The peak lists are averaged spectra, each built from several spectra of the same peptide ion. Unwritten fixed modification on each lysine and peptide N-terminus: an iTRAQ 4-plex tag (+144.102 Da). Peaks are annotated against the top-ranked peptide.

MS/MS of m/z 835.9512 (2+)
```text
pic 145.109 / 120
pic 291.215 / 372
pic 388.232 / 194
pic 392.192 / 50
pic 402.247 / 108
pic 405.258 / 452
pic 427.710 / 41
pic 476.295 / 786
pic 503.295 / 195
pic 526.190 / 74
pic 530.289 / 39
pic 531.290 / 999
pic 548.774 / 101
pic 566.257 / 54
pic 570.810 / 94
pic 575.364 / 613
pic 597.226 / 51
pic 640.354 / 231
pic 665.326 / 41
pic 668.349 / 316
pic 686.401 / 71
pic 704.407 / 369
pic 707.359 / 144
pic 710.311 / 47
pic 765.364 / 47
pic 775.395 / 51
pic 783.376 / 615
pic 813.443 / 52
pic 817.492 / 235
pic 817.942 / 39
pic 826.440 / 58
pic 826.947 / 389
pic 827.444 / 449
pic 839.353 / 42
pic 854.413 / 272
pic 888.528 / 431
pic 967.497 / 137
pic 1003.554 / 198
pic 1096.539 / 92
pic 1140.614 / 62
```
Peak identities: 291.215 y1 +K | 405.258 y2 +N | 476.295 y3 +A | 575.364 y4 +V | 704.407 y5 +E | 817.492 y6 +L | 888.528 y7 +A | 1003.554 y8 +D | 1140.614 y9 +H | 570.810 y9(2+) | 707.359 y12(2+) +SGE | 402.247 b3 +LSG | 531.290 b4 +E | 668.349 b5 +H | 783.376 b6 +D | 392.192 b6(2+) | 854.413 b7 +A | 427.710 b7(2+) | 967.497 b8 +L | 1096.539 b9 +E | 548.774 b9(2+) | 388.232 y2-NH3 | 686.401 y5-H2O | 765.364 b6-H2O | 503.295 a4 | 640.354 a5 | 826.947 parent-H2O(2+) | 827.444 parent-NH3(2+) | 145.109 intact tag
Leading candidate: LSGEHDALEVANK [0.99]
Elemental formula: C66[13C]6H119N19[15N]2O24 | Share of listed intensity explained: 94% | Stretches of unproven order: S2-G3

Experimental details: This one is from Plasmodium falciparum. Acquired with HCD fragmentation.